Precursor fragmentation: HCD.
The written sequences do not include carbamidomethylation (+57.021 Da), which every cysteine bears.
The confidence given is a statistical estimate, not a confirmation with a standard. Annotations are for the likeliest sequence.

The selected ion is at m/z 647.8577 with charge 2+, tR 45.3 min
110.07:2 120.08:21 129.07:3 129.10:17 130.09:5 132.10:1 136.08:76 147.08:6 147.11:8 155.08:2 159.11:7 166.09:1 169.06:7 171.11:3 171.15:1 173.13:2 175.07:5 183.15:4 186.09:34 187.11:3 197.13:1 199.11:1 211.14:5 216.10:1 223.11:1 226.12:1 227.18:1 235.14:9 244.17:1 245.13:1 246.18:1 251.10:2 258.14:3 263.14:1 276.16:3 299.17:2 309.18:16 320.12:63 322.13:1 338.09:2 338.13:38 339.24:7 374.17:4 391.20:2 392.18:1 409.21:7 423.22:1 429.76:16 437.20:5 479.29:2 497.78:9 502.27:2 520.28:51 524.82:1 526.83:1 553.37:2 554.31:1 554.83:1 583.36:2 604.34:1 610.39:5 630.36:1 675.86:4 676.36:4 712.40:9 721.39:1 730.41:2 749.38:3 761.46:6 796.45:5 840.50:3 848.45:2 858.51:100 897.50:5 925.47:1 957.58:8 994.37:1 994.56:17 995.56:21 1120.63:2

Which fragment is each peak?
147.11 is y(1), 276.16 is y(2), 423.22 is y(3), 520.28 is y(4), 761.46 is y(6), 858.51 is y(7), 429.76 is y(7)^2+, 957.58 is y(8), 479.29 is y(8)^2+, 604.34 is y(10)^2+, 175.07 is b(2), 338.13 is b(3), 437.20 is b(4), 129.10 is y(1)-H2O, 130.09 is y(1)-NH3, 258.14 is y(2)-H2O, 502.27 is y(4)-H2O, 630.36 is y(5)-H2O, 840.50 is y(7)-H2O, 320.12 is b(3)-H2O, 147.08 is a(2), 409.21 is a(4), 183.15 is internal-PL-CO, 197.13 is internal-VP, 211.14 is internal-PL, 223.11 is internal-SY-CO, 235.14 is internal-YV-CO, 245.13 is internal-PF, 251.10 is internal-SY, 263.14 is internal-YV, 339.24 is internal-PLK, 374.17 is internal-PFE, 583.36 is internal-PLKPF, 712.40 is internal-PLKPFE, 120.08 is immonium F, 136.08 is immonium Y

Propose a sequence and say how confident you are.
SSYVPLKPFEK (almost certain)

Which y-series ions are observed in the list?
y1, y2, y3, y4, y6, y7, y8 and y10.

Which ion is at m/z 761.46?
m/z 761.46 is assigned as y(6), that is, the last 6 residues (LKPFEK), charge 1+.

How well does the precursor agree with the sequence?
Calculated m/z: 647.8557; error: +3.1 ppm.